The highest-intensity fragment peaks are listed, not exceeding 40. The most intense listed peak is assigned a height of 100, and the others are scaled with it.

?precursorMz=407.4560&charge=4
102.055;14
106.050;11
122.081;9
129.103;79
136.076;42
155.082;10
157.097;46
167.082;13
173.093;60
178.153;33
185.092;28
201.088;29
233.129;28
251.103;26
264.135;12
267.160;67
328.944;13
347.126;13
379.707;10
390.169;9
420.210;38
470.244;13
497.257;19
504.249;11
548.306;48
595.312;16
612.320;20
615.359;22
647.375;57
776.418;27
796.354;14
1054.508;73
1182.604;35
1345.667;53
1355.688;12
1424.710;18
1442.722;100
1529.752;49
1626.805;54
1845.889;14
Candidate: PSPYKDYEVKKEGS
Probability: 99%
Mods: none
Monoisotopic mass: 1625.7937 Da
Precursor error: +0.7 ppm
Matched intensity: 61%
Cleavages seen: 11 of 13
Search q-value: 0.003
Organism: Homo sapiens
Observed mass: 1625.795 Da
Fragment annotation:
102.06 E immonium
106.05 y(1)
136.08 Y immonium
157.10 a(2)
167.08 b(2)-H2O
185.09 b(2)
264.14 b(3)-H2O
379.71 y(7)-H2O(2+)
420.21 y(4)
470.24 y(8)(2+)
504.25 internal PYKD
548.31 y(5)
647.38 y(6)
776.42 y(7)
796.35 internal PYKDYE
1054.51 y(9)
1182.60 y(10)
1345.67 y(11)
1424.71 y(12)-H2O
1442.72 y(12)
1529.75 y(13)
1626.81 precursor

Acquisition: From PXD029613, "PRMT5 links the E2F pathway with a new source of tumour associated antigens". The sample was prepared from Homo sapiens. Sample details: strain: HCT116; material: colon cancer cells. Peptides analyzed as is, no protease digest. MS used: Orbitrap Fusion Lumos.